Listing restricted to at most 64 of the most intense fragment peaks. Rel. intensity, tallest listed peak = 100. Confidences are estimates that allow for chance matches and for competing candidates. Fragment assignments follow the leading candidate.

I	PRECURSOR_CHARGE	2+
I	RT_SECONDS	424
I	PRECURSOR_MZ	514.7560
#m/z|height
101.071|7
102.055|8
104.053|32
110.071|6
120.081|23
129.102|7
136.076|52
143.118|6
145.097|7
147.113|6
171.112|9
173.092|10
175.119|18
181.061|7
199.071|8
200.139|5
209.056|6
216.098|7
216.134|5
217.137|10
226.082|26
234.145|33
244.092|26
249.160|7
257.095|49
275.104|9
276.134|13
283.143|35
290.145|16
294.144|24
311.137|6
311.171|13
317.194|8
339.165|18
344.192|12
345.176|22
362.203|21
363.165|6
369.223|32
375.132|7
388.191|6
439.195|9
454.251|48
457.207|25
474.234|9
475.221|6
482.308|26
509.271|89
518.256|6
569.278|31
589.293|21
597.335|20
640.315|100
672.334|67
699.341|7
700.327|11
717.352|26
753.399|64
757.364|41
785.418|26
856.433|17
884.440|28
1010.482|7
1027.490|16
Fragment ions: {"y1 +K": 147.113, "y2 +S": 234.145, "y3 +Q": 362.203, "y4 +F": 509.271, "y5 +Y": 672.334, "y6 +L": 785.418, "b2 +EN": 244.092, "y1-H2O": 129.102, "y2-H2O": 216.134, "y3-H2O": 344.192, "y3-NH3": 345.176, "b2-H2O": 226.082, "b3-H2O": 339.165, "a1": 102.055, "a2": 216.098, "int(FQS)": 363.165, "int(YFQ)": 439.195, "immonium Q": 101.071, "immonium F": 120.081, "immonium Y": 136.076}
Plausible peptides:
- ENLYFQSK (confidence 0.99)
Calculated mass: 1027.4975 Da | Error: -0.0 ppm | Share of listed intensity explained: 36% | Stretches of unproven order: E1-N2

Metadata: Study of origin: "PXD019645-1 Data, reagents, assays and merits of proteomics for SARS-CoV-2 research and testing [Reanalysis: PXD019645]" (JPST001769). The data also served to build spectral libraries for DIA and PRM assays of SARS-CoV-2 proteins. The sample was digested using trypsin. The mass spectrometer was Orbitrap Fusion Lumos.